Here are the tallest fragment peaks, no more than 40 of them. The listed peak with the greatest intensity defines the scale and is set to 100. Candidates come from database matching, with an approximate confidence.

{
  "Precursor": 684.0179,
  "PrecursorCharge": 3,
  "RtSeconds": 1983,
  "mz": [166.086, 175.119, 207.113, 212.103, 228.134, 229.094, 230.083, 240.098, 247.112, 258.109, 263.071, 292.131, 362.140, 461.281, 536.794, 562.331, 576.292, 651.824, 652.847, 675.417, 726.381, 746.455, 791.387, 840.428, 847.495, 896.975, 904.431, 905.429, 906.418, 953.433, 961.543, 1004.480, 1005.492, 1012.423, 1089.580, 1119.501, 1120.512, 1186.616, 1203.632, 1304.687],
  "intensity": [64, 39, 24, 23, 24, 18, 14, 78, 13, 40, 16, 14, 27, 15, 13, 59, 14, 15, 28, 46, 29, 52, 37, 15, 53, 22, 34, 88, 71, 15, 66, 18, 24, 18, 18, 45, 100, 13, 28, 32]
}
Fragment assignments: 175.119 = y1 +R | 461.281 = y4 +ASK | 562.331 = y5 +T | 675.417 = y6 +L | 746.455 = y7 +A | 847.495 = y8 +T | 961.543 = y9 +N | 1089.580 = y10 +Q | 1203.632 = y11 +N | 1304.687 = y12 +T | 652.847 = y12++ | 726.381 = y13++ +F | 840.428 = y15++ +NN | 896.975 = y16++ +I | 258.109 = b2 +EQ | 536.794 = y10-NH3++ | 1186.616 = y11-NH3 | 240.098 = b2-H2O | 228.134 = internal IN | 229.094 = internal NN
Peptide: EQINNFTNQNTALTASKR
Reliability: 99%
Other contenders: none
Elemental formula: C85H140N28O31; Mass error: +3.9 ppm; Bond coverage: 13 of 17; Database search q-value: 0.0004

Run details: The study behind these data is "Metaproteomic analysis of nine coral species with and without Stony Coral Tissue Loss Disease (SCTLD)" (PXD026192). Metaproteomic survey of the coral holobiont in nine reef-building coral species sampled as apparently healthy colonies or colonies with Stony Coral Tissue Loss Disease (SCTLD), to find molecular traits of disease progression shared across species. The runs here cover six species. Sample details: organism: Pseudodiploria strigosa; material: coral nubbin (tissue with skeleton). Enzyme used for proteolysis: trypsin. Spectra from Orbitrap Fusion Lumos.